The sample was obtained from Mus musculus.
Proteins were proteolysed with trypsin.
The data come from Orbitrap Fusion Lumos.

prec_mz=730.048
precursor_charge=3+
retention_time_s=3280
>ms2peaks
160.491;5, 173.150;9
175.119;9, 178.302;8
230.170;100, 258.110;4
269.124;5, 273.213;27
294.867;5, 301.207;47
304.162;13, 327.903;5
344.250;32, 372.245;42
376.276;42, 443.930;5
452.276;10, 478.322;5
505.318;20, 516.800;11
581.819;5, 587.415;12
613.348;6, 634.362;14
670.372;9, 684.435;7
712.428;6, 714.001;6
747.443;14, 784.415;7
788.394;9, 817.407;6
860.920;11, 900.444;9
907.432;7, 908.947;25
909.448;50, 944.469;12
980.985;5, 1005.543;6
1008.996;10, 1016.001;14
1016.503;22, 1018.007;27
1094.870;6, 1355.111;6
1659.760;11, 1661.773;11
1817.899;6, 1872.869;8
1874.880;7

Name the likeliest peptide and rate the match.
1. [+229.1629]-AAPSGGGGGGEEERLEEK[+229.1629], high, 99%

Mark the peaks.
230.170 whole tag | 273.213 a1 | 301.207 b1 | 344.250 a2 | 372.245 b2 | 376.276 y1 | 452.276 y5^2+ | 505.318 y2 | 516.800 y6^2+ | 613.348 b5 | 634.362 y3 | 670.372 b6 | 747.443 y4 | 784.415 b8 | 788.394 y13^2+ | 908.947 y16^2+ | 909.448 y16^2+ iso1 | 944.469 y17^2+

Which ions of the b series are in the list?
b1, b2, b5, b6 and b8.

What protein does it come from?
Isoform B of Methyl-CpG-binding protein 2 (Mecp2, Q9Z2D6-2), residues 12 to 29 (not unique: other genes encoding it, 1).